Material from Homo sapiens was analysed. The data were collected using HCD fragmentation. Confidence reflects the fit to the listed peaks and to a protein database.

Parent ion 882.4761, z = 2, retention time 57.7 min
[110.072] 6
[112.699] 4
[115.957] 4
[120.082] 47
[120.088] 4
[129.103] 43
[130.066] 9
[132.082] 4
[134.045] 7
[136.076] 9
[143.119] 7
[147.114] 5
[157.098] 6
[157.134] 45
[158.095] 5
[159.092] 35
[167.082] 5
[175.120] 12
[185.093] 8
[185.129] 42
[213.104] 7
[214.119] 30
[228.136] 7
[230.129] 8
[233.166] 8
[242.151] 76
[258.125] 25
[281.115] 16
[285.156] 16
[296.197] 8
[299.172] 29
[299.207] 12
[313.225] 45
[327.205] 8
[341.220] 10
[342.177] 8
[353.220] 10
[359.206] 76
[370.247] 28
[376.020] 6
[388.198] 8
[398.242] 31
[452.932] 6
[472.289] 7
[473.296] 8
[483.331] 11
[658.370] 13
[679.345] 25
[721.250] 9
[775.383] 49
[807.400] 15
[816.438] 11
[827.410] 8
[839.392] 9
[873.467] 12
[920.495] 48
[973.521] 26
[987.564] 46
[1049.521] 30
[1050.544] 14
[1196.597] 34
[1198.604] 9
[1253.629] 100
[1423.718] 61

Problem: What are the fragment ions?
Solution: 134.045: y1 | 281.115: y2 | 679.345: y5 | 807.400: y6 | 920.495: y7 | 1049.521: y8 | 1196.597: y9 | 1253.629: y10 | 1423.718: y12 | 185.129: b2 | 242.151: b3 | 341.220: b4 | 398.242: b5 | 157.134: a2 | 313.225: a4 | 370.247: a5 | 873.467: prec-18^2+ | 129.103: int. GV-28 | 157.098: int. GV | 214.119: int. GVG | 228.136: int. GLG | 327.205: int. IGVG | 120.082: Imm-F

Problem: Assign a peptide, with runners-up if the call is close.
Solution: AIGVGLGFELQRLEFD (0.99)